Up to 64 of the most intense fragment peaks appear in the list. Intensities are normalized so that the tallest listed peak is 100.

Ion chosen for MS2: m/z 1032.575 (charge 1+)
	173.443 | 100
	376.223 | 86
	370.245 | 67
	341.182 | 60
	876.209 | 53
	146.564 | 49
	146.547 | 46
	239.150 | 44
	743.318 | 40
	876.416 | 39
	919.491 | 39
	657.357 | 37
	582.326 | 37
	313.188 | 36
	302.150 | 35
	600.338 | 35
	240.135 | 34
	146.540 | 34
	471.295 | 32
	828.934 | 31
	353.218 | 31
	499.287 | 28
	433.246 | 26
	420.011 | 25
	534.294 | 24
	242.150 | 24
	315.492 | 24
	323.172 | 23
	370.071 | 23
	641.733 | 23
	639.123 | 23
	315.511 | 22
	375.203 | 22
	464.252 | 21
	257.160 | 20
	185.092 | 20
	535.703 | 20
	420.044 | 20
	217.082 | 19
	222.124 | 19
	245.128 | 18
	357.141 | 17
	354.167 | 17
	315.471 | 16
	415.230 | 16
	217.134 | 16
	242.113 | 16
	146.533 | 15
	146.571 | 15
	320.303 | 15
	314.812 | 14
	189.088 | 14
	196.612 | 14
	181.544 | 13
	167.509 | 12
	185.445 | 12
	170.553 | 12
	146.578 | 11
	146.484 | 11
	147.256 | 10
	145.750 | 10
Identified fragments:
  376.223 y3 +PFL
  433.246 y4 +G
  534.294 y5 +T
  257.160 b2 +KQ
  370.245 b3 +I
  499.287 b4 +E
  600.338 b5 +T
  657.357 b6 +G
  582.326 b5-H2O
  471.295 a4
  302.150 int(GPF)
Peptide candidates:
- KQIETGPFL - 0.99
Elemental formula: C48H77N11O14
Calculated mass: 1031.5651 Da
Share of listed intensity explained: 25%
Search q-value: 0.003
Measured neutral mass: 1031.568 Da
Order not fixed by the main ion series: K1-Q2, P7-L9

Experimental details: Species of origin: Homo sapiens. No protease was used to prepare these peptides. The mass spectrometer was Orbitrap Fusion.